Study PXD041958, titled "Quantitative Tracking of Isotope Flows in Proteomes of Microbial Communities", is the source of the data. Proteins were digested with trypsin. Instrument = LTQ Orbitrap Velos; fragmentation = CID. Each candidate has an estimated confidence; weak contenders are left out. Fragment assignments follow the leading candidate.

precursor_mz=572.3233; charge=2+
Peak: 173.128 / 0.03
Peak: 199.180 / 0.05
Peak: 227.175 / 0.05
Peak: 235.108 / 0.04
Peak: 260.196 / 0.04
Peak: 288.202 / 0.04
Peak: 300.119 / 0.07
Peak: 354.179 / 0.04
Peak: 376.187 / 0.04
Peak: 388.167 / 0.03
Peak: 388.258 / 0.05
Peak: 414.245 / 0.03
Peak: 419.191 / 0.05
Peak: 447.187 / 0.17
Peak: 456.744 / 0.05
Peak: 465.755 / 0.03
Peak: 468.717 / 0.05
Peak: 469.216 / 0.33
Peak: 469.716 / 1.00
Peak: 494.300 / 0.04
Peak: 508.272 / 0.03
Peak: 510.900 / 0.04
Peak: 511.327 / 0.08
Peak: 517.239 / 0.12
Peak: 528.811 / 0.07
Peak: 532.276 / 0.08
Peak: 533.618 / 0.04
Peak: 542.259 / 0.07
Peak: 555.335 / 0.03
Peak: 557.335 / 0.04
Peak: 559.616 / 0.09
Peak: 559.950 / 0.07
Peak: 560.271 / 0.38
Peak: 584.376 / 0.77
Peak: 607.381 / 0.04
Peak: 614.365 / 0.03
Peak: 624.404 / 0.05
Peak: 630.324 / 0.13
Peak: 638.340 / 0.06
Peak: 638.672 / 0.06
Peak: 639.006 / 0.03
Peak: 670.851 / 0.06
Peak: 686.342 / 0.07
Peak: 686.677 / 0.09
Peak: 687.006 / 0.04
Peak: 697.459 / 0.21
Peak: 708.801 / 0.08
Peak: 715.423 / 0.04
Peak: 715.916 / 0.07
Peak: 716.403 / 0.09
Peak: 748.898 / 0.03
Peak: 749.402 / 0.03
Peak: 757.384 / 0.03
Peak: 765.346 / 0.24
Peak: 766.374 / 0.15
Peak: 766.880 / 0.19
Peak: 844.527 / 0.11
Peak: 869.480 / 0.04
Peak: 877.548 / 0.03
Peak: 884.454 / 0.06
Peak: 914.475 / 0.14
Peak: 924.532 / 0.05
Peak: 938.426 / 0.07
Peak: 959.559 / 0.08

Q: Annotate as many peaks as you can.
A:
- b3, 300.119
- internal-DFI, 376.187
- y3, 388.258
- a4, 419.191
- b4, 447.187
- y9(2+), 528.811
- a5, 532.276
- b5-H2O, 542.259
- b5, 560.271
- y5, 584.376
- y6, 697.459
- y7, 844.527
- b8, 869.480
- y8, 959.559

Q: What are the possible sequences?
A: SPDFIPVIQK (secure)

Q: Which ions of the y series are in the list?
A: y3, y5, y6, y7, y8 and y9.